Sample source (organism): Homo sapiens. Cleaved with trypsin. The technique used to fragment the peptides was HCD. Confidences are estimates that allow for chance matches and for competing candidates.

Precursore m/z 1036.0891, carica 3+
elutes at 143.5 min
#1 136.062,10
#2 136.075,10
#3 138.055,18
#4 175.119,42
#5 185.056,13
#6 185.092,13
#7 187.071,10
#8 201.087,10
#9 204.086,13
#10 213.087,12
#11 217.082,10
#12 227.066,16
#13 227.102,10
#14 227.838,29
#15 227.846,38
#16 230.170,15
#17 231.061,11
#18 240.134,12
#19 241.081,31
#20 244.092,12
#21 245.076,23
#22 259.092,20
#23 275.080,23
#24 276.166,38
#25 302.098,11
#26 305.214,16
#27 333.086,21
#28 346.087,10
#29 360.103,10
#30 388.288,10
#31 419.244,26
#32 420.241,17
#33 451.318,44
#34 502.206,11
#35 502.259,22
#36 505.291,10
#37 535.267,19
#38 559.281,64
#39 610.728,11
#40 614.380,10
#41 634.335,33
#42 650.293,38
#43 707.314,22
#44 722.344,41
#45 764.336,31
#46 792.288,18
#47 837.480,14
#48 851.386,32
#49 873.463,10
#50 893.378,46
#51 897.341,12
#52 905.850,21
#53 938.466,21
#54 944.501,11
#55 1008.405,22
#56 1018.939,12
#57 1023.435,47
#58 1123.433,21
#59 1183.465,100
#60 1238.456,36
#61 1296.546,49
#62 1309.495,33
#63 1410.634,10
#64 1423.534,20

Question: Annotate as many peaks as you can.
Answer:
mz,ion
136.08,Imm-Y
175.12,y1
187.07,int. GE
217.08,int. ED-CO
227.07,int. ED-H2O
227.10,int. PE
231.06,int. DD
244.09,int. GGE
245.08,int. ED
275.08,int. NC(+57.02)
276.17,y2
302.10,int. GED
305.21,whole tag
333.09,int. C(+57.02)GD
346.09,int. DDD
360.10,int. EDD
420.24,b1
502.21,int. NC(+57.02)NL
502.26,y4
535.27,b2
559.28,y5
650.29,b3
707.31,b4
722.34,y6
764.34,b5
851.39,y7
893.38,b6
1008.41,b7
1023.44,y9
1123.43,b8
1183.47,y10
1238.46,b9
1296.55,y11
1309.50,b10
1423.53,b11

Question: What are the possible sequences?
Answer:
#1 (+304.21)-DDDGGEDDDANC(+57.02)NLIC(+57.02)GDEYGPETR 99%

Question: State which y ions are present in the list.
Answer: y1, y2, y4, y5, y6, y7, y9, y10 and y11.